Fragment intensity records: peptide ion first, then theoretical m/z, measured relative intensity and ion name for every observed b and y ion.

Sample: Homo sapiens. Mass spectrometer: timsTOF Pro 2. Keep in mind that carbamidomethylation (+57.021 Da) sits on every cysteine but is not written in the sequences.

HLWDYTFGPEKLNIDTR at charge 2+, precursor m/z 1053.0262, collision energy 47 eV
• mz:251.150 rel:42 ion:b2
• mz:276.167 rel:100 ion:y2
• mz:552.257 rel:58 ion:b4
• mz:618.321 rel:93 ion:y5
• mz:715.320 rel:89 ion:b5
• mz:816.367 rel:44 ion:b6
• mz:859.500 rel:61 ion:y7
• mz:1085.595 rel:48 ion:y9
• mz:1142.616 rel:95 ion:y10
• mz:1246.553 rel:63 ion:b10
• mz:1668.823 rel:18 ion:y14

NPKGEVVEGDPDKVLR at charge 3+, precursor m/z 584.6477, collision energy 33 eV
• mz:288.203 rel:30 ion:y2
• mz:364.227 rel:46 ion:y6^2+
• mz:387.271 rel:50 ion:y3
• mz:450.251 rel:61 ion:y8^2+
• mz:514.772 rel:34 ion:y9^2+
• mz:515.366 rel:41 ion:y4
• mz:526.262 rel:51 ion:b5
• mz:564.306 rel:54 ion:y10^2+
• mz:613.841 rel:64 ion:y11^2+
• mz:625.330 rel:40 ion:b6
• mz:630.393 rel:35 ion:y5
• mz:678.362 rel:100 ion:y12^2+
• mz:706.873 rel:98 ion:y13^2+
• mz:724.399 rel:56 ion:b7
• mz:727.446 rel:82 ion:y6
• mz:770.920 rel:28 ion:y14^2+
• mz:819.446 rel:48 ion:y15^2+
• mz:842.473 rel:23 ion:y7
• mz:853.441 rel:22 ion:b8
• mz:899.495 rel:34 ion:y8
• mz:1025.490 rel:32 ion:b10
• mz:1028.537 rel:6 ion:y9
• mz:1127.605 rel:42 ion:y10
• mz:1226.674 rel:66 ion:y11
• mz:1412.738 rel:19 ion:y13

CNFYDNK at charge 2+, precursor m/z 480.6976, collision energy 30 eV
• mz:261.156 rel:57 ion:y2
• mz:275.081 rel:50 ion:b2
• mz:376.183 rel:82 ion:y3
• mz:422.149 rel:53 ion:b3
• mz:539.246 rel:48 ion:y4
• mz:686.314 rel:25 ion:y5
• mz:800.357 rel:100 ion:y6

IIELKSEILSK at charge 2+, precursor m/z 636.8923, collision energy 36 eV
• mz:227.175 rel:55 ion:b2
• mz:347.229 rel:66 ion:y3
• mz:356.218 rel:55 ion:b3
• mz:460.313 rel:27 ion:y4
• mz:589.356 rel:78 ion:y5
• mz:597.397 rel:66 ion:b5
• mz:676.388 rel:100 ion:y6
• mz:684.429 rel:60 ion:b6
• mz:804.483 rel:37 ion:y7
• mz:813.472 rel:53 ion:b7
• mz:917.567 rel:47 ion:y8
• mz:1039.640 rel:8 ion:b9
• mz:1046.609 rel:47 ion:y9

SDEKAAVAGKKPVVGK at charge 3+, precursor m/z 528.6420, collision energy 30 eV
• mz:204.134 rel:76 ion:y2
• mz:303.203 rel:28 ion:y3
• mz:332.109 rel:41 ion:b3
• mz:402.271 rel:50 ion:y4
• mz:442.290 rel:32 ion:y9^2+
• mz:491.824 rel:42 ion:y10^2+
• mz:499.324 rel:26 ion:y5
• mz:527.343 rel:72 ion:y11^2+
• mz:531.241 rel:45 ion:b5
• mz:543.301 rel:68 ion:b11^2+
• mz:562.861 rel:44 ion:y12^2+
• mz:591.828 rel:48 ion:b12^2+
• mz:602.278 rel:46 ion:b6
• mz:626.909 rel:66 ion:y13^2+
• mz:627.419 rel:16 ion:y6
• mz:641.362 rel:100 ion:b13^2+
• mz:690.896 rel:37 ion:b14^2+
• mz:691.430 rel:44 ion:y14^2+
• mz:701.346 rel:42 ion:b7
• mz:719.407 rel:31 ion:b15^2+
• mz:748.943 rel:41 ion:y15^2+
• mz:755.514 rel:47 ion:y7
• mz:772.384 rel:42 ion:b8
• mz:812.535 rel:23 ion:y8
• mz:829.405 rel:31 ion:b9
• mz:883.572 rel:35 ion:y9
• mz:957.500 rel:24 ion:b10
• mz:982.641 rel:13 ion:y10
• mz:1053.678 rel:35 ion:y11
• mz:1085.595 rel:28 ion:b11
• mz:1124.715 rel:32 ion:y12
• mz:1281.716 rel:5 ion:b13

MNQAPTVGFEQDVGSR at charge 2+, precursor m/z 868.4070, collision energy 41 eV
• mz:319.172 rel:42 ion:y3
• mz:374.149 rel:82 ion:b3
• mz:445.186 rel:47 ion:b4
• mz:542.239 rel:42 ion:b5
• mz:643.287 rel:33 ion:b6
• mz:661.326 rel:55 ion:y6
• mz:742.355 rel:40 ion:b7
• mz:790.369 rel:21 ion:y7
• mz:937.437 rel:45 ion:y8
• mz:946.445 rel:55 ion:b9
• mz:994.459 rel:28 ion:y9
• mz:1093.527 rel:23 ion:y10
• mz:1194.575 rel:13 ion:y11
• mz:1291.628 rel:100 ion:y12
• mz:1318.573 rel:20 ion:b12
• mz:1362.665 rel:38 ion:y13

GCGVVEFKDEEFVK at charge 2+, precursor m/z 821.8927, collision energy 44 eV
• mz:275.081 rel:100 ion:b3
• mz:374.149 rel:61 ion:b4
• mz:393.250 rel:28 ion:y3
• mz:473.218 rel:46 ion:b5
• mz:522.292 rel:54 ion:y4
• mz:602.260 rel:16 ion:b6
• mz:651.335 rel:35 ion:y5
• mz:749.329 rel:18 ion:b7
• mz:766.362 rel:40 ion:y6
• mz:877.424 rel:45 ion:b8
• mz:894.457 rel:16 ion:y7
• mz:992.451 rel:38 ion:b9
• mz:1041.525 rel:58 ion:y8
• mz:1170.568 rel:34 ion:y9
• mz:1250.536 rel:6 ion:b11
• mz:1269.636 rel:37 ion:y10
• mz:1397.604 rel:6 ion:b12
• mz:1425.726 rel:21 ion:y12
• mz:1496.673 rel:34 ion:b13

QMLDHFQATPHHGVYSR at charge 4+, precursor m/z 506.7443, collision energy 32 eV
• mz:359.685 rel:100 ion:y6^2+
• mz:425.214 rel:96 ion:y3
• mz:428.215 rel:40 ion:y7^2+
• mz:476.741 rel:81 ion:y8^2+
• mz:524.283 rel:80 ion:y4
• mz:581.304 rel:76 ion:y5
• mz:718.363 rel:44 ion:y6
• mz:722.333 rel:66 ion:b12^2+
• mz:1053.522 rel:80 ion:y9
• mz:1124.560 rel:9 ion:y10

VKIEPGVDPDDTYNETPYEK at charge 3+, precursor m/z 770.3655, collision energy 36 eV
• mz:228.171 rel:49 ion:b2
• mz:276.155 rel:41 ion:y2
• mz:341.255 rel:32 ion:b3
• mz:362.224 rel:44 ion:b7^2+
• mz:439.219 rel:43 ion:y3
• mz:440.706 rel:41 ion:y7^2+
• mz:470.297 rel:46 ion:b4
• mz:522.238 rel:37 ion:y8^2+
• mz:525.777 rel:43 ion:b10^2+
• mz:536.271 rel:100 ion:y4
• mz:567.350 rel:32 ion:b5
• mz:572.761 rel:56 ion:y9^2+
• mz:583.290 rel:40 ion:b11^2+
• mz:624.372 rel:22 ion:b6
• mz:633.814 rel:40 ion:b12^2+
• mz:637.319 rel:72 ion:y5
• mz:715.346 rel:30 ion:b13^2+
• mz:723.440 rel:29 ion:b7
• mz:736.315 rel:88 ion:y12^2+
• mz:766.362 rel:38 ion:y6
• mz:772.367 rel:44 ion:b14^2+
• mz:793.828 rel:46 ion:y13^2+
• mz:836.889 rel:45 ion:b15^2+
• mz:838.467 rel:51 ion:b8
• mz:843.362 rel:41 ion:y14^2+
• mz:880.405 rel:40 ion:y7
• mz:887.413 rel:42 ion:b16^2+
• mz:920.400 rel:76 ion:y16^2+
• mz:984.921 rel:26 ion:y17^2+
• mz:1041.463 rel:23 ion:y18^2+
• mz:1043.468 rel:42 ion:y8
• mz:1050.547 rel:41 ion:b10
• mz:1144.516 rel:53 ion:y9
• mz:1165.573 rel:42 ion:b11
• mz:1259.543 rel:47 ion:y10
• mz:1266.621 rel:29 ion:b12
• mz:1374.570 rel:10 ion:y11
• mz:1429.685 rel:14 ion:b13
• mz:1471.622 rel:29 ion:y12
• mz:1586.649 rel:31 ion:y13

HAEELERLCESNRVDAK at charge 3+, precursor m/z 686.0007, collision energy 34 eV
• mz:433.212 rel:72 ion:b7^2+
• mz:580.273 rel:100 ion:b5
• mz:674.344 rel:81 ion:y11^2+
• mz:789.421 rel:37 ion:y7
• mz:795.407 rel:64 ion:y13^2+
• mz:812.878 rel:94 ion:b13^2+
• mz:859.928 rel:59 ion:y14^2+
• mz:918.464 rel:50 ion:y8
• mz:919.926 rel:34 ion:b15^2+
• mz:924.449 rel:85 ion:y15^2+
• mz:959.968 rel:71 ion:y16^2+

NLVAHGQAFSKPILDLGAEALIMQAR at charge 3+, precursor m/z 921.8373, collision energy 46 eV
• mz:327.203 rel:84 ion:b3
• mz:396.212 rel:71 ion:b8^2+
• mz:505.255 rel:41 ion:y4
• mz:535.299 rel:64 ion:b5
• mz:577.309 rel:91 ion:b11^2+
• mz:618.339 rel:45 ion:y5
• mz:682.378 rel:50 ion:b13^2+
• mz:720.379 rel:51 ion:b7
• mz:731.423 rel:45 ion:y6
• mz:738.920 rel:72 ion:b14^2+
• mz:791.416 rel:18 ion:b8
• mz:796.433 rel:59 ion:b15^2+
• mz:802.460 rel:10 ion:y7
• mz:805.950 rel:46 ion:y15^2+
• mz:852.975 rel:98 ion:b16^2+
• mz:917.005 rel:89 ion:b18^2+
• mz:931.503 rel:77 ion:y8
• mz:938.484 rel:73 ion:b9
• mz:981.526 rel:95 ion:b19^2+
• mz:1002.540 rel:65 ion:y9
• mz:1022.567 rel:53 ion:y19^2+
• mz:1025.516 rel:34 ion:b10
• mz:1059.562 rel:80 ion:y10
• mz:1073.586 rel:8 ion:b21^2+
• mz:1086.596 rel:70 ion:y20^2+
• mz:1130.128 rel:59 ion:b22^2+
• mz:1153.611 rel:100 ion:b11
• mz:1172.646 rel:34 ion:y11
• mz:1183.636 rel:50 ion:y22^2+
• mz:1287.673 rel:48 ion:y12
• mz:1400.757 rel:56 ion:y13
• mz:1513.841 rel:9 ion:y14